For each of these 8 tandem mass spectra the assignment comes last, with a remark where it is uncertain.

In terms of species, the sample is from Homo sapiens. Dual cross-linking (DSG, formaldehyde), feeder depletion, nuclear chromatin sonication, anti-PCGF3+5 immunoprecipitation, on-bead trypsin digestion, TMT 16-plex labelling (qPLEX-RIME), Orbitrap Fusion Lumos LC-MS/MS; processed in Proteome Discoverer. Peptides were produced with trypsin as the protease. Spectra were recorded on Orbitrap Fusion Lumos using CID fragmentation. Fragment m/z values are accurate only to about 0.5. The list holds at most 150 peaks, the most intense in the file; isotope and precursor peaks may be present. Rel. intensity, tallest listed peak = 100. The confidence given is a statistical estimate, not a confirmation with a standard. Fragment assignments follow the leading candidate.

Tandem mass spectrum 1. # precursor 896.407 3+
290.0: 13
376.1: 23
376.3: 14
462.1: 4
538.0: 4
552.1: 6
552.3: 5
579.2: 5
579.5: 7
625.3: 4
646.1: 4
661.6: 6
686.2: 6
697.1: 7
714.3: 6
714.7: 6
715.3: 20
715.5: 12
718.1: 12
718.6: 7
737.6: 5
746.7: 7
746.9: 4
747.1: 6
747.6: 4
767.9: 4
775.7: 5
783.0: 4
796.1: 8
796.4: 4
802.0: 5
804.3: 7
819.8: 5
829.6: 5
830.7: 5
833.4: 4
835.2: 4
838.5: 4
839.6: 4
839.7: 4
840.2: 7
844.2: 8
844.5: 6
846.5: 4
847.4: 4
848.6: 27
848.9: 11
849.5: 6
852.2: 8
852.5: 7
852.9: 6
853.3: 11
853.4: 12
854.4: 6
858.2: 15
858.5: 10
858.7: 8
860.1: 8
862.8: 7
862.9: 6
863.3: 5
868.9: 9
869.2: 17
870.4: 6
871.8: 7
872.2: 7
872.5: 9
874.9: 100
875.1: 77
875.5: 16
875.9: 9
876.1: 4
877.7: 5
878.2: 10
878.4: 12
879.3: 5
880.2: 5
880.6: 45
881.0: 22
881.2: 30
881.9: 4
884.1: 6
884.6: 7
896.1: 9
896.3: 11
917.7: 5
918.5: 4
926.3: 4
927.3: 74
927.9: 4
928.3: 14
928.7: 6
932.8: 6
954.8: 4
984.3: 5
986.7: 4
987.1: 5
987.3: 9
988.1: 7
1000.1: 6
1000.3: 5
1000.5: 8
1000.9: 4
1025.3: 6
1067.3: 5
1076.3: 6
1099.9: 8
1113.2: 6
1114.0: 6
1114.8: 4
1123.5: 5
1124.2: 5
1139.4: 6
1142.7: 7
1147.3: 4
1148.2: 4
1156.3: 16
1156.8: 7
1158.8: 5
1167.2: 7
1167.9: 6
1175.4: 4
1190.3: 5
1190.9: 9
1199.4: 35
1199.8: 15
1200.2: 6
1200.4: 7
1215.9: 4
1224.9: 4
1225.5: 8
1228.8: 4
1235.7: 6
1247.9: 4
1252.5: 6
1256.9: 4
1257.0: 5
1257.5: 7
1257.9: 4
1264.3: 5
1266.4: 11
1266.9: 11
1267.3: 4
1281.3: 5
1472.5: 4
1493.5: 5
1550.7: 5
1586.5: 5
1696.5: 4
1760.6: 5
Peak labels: b5 (927.3), y19²⁺ (880.6), b22²⁺ (1199.4), b1 (376.1), b3 (715.3), y23²⁺ (1156.3), y2 (290.0), y8 (853.4), y14²⁺ (718.1), b22-NH3²⁺ or b22-H2O²⁺ (1190.9), y21²⁺ (987.3), y18²⁺ (852.2), y9 (1000.5), b15²⁺ (844.2), y8 M+1 (854.4), b10 (1252.5), y19 (1760.6), b14 (1550.7), y12 (1281.3), y4 (462.1)
Proposed sequence: [TMTpro]-APK[Glutaryl]PDGPGGGPGGSHM[Oxidation]GGNYGDDR - fair, 80%; something unlisted - speculative, 20%

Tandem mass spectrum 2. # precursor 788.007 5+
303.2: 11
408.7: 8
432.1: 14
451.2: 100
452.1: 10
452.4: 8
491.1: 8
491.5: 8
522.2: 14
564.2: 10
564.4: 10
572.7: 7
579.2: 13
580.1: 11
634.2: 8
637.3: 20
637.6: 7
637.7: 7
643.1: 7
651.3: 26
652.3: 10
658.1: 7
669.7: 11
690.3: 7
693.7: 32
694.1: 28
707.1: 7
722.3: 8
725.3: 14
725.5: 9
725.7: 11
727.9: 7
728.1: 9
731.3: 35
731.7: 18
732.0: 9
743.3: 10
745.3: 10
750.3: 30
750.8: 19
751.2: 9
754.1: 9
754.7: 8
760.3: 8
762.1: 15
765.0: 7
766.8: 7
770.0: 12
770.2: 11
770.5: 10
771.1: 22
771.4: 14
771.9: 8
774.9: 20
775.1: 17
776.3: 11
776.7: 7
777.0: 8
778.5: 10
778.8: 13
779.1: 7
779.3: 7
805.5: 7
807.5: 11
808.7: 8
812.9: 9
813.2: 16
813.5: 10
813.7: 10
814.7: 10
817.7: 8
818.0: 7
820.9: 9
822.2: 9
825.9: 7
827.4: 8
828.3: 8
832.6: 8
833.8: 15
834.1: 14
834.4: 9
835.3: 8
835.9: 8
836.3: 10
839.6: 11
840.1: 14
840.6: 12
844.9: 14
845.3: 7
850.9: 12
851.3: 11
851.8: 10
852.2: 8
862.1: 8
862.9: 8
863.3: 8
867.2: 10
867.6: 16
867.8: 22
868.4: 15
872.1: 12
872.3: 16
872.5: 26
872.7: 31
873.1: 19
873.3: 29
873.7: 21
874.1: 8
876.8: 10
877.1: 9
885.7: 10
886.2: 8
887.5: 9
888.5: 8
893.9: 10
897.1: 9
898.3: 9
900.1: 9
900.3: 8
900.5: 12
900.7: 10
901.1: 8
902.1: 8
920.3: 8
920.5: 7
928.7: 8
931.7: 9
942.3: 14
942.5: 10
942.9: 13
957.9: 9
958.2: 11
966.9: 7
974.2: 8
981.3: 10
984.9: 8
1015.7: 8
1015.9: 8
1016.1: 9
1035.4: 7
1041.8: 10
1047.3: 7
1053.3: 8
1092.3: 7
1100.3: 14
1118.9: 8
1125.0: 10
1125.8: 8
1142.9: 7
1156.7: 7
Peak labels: y1 (451.2), y16³⁺ (731.3), b10²⁺ (750.3), y3 (651.3), y3 M+1 (652.3), y2 (564.2), y1 M+1 (452.1), b6 (981.3), b5 (834.4), y4 (779.3)
Proposed sequence: [TMTpro]-DQQSAFYEILNMPNLNEEQRN[Deamidated]GFIQSLK[TMTpro] - tentative, 40%; [TMTpro]-DQQSAFYEILNMPNLN[Deamidated]EEQRNGFIQSLK[TMTpro] - speculative, 10%; [TMTpro]-DQQSAFYEILNMPN[Deamidated]LNEEQRNGFIQSLK[TMTpro] - speculative, 5%; [TMTpro]-DQQSAFYEILN[Deamidated]MPNLNEEQRNGFIQSLK[TMTpro] - speculative, 5%; something unlisted - tentative, 40%

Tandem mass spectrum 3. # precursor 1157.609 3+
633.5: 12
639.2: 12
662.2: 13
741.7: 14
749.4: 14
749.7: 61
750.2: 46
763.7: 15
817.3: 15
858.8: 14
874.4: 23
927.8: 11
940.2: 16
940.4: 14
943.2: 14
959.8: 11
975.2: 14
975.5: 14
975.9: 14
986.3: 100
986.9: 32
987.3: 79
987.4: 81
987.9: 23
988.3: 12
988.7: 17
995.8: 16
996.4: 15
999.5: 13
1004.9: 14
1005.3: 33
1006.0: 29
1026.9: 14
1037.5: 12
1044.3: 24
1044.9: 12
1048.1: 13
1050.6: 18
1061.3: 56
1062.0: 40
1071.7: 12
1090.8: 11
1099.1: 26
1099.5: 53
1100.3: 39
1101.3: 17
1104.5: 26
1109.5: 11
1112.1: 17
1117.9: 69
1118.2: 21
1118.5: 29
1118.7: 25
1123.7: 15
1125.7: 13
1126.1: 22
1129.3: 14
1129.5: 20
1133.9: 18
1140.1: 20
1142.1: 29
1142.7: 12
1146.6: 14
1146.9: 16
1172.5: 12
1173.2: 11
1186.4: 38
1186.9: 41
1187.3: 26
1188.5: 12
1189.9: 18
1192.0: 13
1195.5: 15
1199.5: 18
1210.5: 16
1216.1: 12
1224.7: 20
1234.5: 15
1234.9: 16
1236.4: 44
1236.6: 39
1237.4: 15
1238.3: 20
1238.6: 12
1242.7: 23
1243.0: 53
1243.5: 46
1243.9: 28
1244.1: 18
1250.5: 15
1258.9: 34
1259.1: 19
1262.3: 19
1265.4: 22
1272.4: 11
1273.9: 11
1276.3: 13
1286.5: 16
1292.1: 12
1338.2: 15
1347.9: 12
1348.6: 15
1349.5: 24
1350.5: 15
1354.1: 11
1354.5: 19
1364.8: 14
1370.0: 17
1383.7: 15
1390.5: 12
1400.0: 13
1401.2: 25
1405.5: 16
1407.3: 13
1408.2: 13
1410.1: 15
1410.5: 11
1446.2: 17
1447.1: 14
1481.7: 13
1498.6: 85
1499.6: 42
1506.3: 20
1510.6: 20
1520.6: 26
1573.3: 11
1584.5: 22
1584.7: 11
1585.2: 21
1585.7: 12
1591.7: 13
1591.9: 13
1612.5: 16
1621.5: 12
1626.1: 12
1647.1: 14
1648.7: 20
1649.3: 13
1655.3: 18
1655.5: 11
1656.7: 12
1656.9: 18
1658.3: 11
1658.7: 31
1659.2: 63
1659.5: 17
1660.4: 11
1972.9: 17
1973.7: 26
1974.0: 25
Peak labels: y8 (986.3), b7 (1498.6), b13²⁺ (1117.9), b7²⁺ (749.7), b12²⁺ (1061.3), y9 (1099.5), b15²⁺ (1243.0), y10 (1236.4), b7 M+1 (1499.6), b14²⁺ (1186.9), y9 M+1 (1100.3), b11²⁺ (1005.3), y16²⁺ (986.9), y17²⁺ (1044.3), y11 (1349.5), b22²⁺ (1648.7), y16 (1972.9), b17²⁺ (1348.6), b6 (1383.7), y11 M+1 (1350.5), y13 (1591.7), y5 (662.2), y19²⁺ (1172.5), b21²⁺ (1584.7)
Proposed sequence: [TMTpro]-FNK[TMTpro]EQQN[Deamidated]AFYEILHLPNLTEEQR - good, 85%; something unlisted - speculative, 15%
Mods: a TMTpro tag on the N-terminus, a TMTpro tag on K3 and deamidation on N7
Molecular formula: C144[13C]14H242N36[15N]4O47
Cleavages seen: 13 of 22

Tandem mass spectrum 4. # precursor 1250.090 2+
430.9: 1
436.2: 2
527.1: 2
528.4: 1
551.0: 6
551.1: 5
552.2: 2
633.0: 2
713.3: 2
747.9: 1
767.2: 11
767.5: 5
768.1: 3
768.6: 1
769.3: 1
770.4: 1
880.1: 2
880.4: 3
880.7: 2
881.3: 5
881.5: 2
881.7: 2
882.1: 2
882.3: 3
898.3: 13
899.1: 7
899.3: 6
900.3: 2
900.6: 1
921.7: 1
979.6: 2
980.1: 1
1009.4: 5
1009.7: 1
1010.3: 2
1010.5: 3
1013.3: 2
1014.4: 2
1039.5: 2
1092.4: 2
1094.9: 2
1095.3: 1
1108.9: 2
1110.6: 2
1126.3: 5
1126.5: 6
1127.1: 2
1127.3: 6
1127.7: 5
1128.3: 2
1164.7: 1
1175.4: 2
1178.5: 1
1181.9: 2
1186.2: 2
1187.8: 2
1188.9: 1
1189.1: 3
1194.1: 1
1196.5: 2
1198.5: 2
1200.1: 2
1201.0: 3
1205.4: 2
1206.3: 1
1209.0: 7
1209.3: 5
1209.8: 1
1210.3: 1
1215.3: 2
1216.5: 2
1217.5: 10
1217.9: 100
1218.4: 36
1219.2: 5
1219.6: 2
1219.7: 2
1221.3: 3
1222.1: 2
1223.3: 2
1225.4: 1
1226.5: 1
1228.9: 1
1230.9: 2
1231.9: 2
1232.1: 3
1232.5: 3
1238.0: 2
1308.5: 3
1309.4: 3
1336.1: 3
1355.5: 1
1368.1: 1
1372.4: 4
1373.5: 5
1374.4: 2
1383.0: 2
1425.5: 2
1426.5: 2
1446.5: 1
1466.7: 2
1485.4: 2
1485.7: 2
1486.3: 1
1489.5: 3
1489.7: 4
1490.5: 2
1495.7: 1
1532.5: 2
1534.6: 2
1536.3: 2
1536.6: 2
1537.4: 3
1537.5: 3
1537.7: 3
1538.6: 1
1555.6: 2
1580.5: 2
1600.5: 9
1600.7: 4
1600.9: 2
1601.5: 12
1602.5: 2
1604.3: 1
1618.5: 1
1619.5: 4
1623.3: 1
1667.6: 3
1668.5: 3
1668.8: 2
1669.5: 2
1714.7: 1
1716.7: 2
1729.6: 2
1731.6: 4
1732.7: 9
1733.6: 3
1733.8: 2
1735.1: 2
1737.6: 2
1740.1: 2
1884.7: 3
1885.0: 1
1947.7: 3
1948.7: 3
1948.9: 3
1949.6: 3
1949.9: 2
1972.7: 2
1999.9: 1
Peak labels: y9 (898.3), y15-NH3 (1601.5), b4 (767.2), b11 (1600.5), y9 M+1 (899.1), y11 (1126.5), b2 (551.0), b6 (1009.4), y9-NH3 (881.3), b9 (1372.4), y16 (1731.6), y14 (1489.7), y18 M+1 (1948.7), y18 (1947.7), y15-NH3 M+1 (1602.5), y14 M+1 (1490.5), y7 (713.3), b10 (1485.4), b1 (436.2)
Proposed sequence: [TMTpro]-MDTDLETM[Oxidation]DLDQGGEALAPR via the M+1 peak - good, 85%; [TMTpro]-MDTDLETM[Oxidation]DLDQ[Deamidated]GGEALAPR - speculative, 5%
A deamidated peptide is hard to tell from a heavier isotope of the unmodified one.
Mods: a TMTpro tag on the N-terminus and oxidation on M8
Molecular formula: C96[13C]7H169N25[15N]2O40S2
Cleavages seen: 8 of 19

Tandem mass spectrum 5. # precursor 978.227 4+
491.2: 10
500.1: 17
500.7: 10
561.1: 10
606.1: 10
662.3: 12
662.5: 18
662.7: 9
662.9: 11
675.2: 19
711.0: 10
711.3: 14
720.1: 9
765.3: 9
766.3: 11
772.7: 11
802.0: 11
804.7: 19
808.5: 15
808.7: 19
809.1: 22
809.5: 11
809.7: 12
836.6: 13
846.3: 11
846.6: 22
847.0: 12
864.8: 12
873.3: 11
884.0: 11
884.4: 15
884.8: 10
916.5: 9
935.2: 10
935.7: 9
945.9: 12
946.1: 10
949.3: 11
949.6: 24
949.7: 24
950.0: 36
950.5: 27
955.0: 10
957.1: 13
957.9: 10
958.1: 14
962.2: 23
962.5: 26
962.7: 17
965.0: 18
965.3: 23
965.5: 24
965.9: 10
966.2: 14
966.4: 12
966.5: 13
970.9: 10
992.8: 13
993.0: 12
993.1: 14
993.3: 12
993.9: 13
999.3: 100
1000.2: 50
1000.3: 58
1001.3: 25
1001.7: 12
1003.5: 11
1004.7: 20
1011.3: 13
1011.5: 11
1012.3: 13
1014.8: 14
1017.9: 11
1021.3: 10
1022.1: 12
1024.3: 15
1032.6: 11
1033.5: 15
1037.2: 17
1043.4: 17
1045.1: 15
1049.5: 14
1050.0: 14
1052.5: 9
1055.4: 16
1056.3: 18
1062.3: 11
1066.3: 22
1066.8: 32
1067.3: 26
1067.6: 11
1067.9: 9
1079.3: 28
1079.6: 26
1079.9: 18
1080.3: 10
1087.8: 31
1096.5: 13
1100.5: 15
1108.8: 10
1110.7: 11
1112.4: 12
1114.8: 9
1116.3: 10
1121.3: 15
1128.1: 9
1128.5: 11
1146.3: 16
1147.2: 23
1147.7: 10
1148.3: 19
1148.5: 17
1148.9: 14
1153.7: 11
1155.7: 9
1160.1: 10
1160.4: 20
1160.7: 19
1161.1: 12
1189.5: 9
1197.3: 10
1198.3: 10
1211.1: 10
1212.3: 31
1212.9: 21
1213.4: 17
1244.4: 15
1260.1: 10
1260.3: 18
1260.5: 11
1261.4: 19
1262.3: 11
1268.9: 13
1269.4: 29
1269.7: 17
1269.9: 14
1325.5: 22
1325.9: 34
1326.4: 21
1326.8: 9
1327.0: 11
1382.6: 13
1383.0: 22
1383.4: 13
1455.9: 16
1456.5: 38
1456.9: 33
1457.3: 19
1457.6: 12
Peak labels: y8 or y16²⁺ (999.3), b19²⁺ (1456.5), b17²⁺ (1325.9), b13²⁺ (1066.8), b15²⁺ (1212.3), y5 (675.2), y13²⁺ (808.5), y10 (1260.5), b2 (491.2), y4 (561.1)
Proposed sequence: [TMTpro]-ADN[Deamidated]N[Deamidated]FNK[TMTpro]EQQNAFYEILNM[Oxidation]PNLNEEQR - speculative, 10%; [TMTpro]-ADN[Deamidated]NFN[Deamidated]K[TMTpro]EQQNAFYEILNM[Oxidation]PNLNEEQR - speculative, 10%; [TMTpro]-ADNN[Deamidated]FN[Deamidated]K[TMTpro]EQQNAFYEILNM[Oxidation]PNLNEEQR - speculative, 10%; [TMTpro]-ADNN[Deamidated]FNK[TMTpro]EQQN[Deamidated]AFYEILNM[Oxidation]PNLNEEQR - speculative, 5%; something unlisted - fair, 65%
The site of the modification is ambiguous.

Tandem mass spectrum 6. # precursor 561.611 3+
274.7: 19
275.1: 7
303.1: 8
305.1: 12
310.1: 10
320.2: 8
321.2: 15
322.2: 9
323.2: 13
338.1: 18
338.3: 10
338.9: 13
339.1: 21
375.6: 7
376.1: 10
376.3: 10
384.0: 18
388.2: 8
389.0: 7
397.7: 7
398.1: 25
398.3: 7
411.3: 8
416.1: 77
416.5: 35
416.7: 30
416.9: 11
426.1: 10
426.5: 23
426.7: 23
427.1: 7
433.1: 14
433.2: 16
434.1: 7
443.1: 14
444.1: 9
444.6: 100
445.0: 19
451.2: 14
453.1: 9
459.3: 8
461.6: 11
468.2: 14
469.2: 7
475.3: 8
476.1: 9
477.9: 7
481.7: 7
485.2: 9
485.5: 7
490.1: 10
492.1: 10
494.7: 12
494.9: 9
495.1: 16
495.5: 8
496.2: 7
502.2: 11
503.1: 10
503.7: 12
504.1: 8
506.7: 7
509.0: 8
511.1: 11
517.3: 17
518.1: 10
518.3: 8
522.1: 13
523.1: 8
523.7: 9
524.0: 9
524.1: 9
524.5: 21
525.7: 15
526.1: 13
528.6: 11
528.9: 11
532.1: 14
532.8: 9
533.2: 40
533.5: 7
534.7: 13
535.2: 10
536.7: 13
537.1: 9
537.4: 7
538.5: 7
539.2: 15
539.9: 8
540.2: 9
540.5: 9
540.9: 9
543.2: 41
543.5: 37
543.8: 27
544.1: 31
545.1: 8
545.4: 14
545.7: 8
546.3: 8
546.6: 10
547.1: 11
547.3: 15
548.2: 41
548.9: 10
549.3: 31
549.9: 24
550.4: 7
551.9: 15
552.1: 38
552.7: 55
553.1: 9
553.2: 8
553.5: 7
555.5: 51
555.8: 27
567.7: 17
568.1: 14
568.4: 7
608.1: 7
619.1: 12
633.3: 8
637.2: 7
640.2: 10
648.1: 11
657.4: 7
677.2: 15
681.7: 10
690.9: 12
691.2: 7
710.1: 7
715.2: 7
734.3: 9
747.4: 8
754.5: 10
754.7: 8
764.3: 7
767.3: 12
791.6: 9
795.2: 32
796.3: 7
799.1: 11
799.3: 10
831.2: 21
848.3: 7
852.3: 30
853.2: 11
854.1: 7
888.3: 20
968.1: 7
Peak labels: y9²⁺ (444.6), y8²⁺ (416.1), b10²⁺ (552.7), precursor-H2O³⁺ (555.5), b10-H2O²⁺ (543.2), b4 (533.2), b6 (795.2), b7 (852.3), b7²⁺ (426.7), y9 (888.3), y6 (677.2), b9²⁺ (503.7), b7 M+1 (853.2), y7 (734.3), b6 M+1 (796.3)
Proposed sequence: [TMTpro]-GGGGN[Deamidated]FGPGPGSNFR - good, 95%
Mods: a TMTpro tag on the N-terminus and deamidation on N5
Molecular formula: C67[13C]7H108N20[15N]2O23
Cleavages seen: 6 of 14

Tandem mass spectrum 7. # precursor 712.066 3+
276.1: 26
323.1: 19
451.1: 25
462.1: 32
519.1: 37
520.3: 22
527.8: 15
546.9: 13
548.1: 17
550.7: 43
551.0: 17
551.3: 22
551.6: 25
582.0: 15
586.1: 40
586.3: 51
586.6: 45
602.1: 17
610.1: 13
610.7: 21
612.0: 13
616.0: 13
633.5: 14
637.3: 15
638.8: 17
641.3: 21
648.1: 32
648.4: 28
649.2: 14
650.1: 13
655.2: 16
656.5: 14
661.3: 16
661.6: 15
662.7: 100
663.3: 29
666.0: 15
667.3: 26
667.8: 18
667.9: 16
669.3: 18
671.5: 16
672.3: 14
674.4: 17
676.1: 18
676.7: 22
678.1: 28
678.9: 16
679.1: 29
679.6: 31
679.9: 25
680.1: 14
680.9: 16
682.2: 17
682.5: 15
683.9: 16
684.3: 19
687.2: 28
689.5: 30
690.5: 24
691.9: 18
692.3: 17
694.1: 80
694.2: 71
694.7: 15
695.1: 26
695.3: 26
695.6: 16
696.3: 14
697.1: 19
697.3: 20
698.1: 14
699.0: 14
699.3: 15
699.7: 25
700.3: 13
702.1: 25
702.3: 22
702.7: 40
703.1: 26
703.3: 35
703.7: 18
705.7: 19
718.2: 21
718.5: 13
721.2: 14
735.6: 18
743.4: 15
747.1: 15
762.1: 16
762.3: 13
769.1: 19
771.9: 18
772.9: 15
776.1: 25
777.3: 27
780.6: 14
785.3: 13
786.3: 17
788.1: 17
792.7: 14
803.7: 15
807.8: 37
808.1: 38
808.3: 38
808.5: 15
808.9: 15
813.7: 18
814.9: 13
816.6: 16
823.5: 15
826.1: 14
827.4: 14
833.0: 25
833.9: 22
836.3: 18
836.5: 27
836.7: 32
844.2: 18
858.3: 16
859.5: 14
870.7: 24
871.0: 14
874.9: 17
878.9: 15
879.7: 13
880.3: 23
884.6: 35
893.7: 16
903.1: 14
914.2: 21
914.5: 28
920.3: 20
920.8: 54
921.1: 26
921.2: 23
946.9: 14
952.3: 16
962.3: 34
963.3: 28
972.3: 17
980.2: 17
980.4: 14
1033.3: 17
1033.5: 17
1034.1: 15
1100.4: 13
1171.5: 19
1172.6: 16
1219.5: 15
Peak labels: b8²⁺ (586.3), b11²⁺ (808.1), y5 (519.1), y8 (962.3), y4 (462.1), y6 (648.1), b12²⁺ (836.7), b9²⁺ (679.6), b6 (914.5), y2 (276.1), y7 (776.1), b8 (1171.5), y9 (1033.3), b5 (786.3), y11²⁺ (674.4), b8 M+1 (1172.6), b10²⁺ (743.4), y10 (1219.5), y10²⁺ (610.1)
Proposed sequence: [TMTpro]-ALLLAQWAWQEGSVTR via the M+1 peak - good, 90%
Mods: a TMTpro tag on the N-terminus
Molecular formula: C92[13C]7H154N24[15N]2O26
Cleavages seen: 9 of 15

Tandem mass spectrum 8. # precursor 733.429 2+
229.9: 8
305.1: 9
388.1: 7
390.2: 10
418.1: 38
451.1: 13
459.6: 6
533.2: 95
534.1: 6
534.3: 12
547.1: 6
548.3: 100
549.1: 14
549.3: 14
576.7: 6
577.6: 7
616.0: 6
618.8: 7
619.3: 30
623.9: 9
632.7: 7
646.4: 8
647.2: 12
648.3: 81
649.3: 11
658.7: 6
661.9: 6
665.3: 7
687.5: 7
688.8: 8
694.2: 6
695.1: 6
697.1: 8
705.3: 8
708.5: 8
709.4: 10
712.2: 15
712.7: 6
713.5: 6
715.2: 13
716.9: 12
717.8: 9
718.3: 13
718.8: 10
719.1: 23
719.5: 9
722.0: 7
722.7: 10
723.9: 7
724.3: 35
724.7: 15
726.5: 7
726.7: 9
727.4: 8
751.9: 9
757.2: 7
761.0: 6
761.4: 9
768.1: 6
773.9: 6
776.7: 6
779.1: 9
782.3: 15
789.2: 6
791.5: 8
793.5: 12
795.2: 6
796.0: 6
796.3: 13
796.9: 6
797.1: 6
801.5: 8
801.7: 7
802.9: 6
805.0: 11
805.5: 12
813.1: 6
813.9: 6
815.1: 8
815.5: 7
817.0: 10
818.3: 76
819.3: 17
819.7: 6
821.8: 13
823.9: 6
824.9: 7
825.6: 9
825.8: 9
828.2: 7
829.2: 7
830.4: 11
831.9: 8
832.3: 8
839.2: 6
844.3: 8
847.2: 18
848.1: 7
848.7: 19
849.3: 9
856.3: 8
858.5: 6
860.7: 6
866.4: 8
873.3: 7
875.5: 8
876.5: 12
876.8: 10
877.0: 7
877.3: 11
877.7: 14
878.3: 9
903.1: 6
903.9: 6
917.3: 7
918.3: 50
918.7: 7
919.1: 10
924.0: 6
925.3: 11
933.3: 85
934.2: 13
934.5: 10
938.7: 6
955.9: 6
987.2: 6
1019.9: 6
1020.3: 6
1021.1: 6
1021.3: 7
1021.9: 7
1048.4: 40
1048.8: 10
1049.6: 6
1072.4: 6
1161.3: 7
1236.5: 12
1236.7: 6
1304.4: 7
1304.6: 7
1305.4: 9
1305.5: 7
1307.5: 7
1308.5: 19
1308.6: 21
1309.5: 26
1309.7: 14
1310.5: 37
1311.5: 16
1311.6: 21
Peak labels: y2 (548.3), b2 (533.2), y6 (933.3), b3 (648.3), y5 (818.3), b6 (918.3), y7 (1048.4), b1 (418.1), precursor-H2O²⁺ (724.3), y3 (619.3), b5 (847.2), y5 M+1 (819.3), y2 M+1 (549.1), y6 M+1 (934.2), y1 (451.1), b3 M+1 (649.3), a1 (390.2), b5-H2O (829.2), b5 M+1 (848.1), b2 M+1 (534.1)
Proposed sequence: [TMTpro]-LN[Deamidated]DAQAPK[TMTpro] - good, 95%
Mods: a TMTpro tag on the N-terminus, deamidation on N2 and a TMTpro tag on K8
Molecular formula: C52[13C]14H110N12[15N]4O20
Cleavages seen: 6 of 7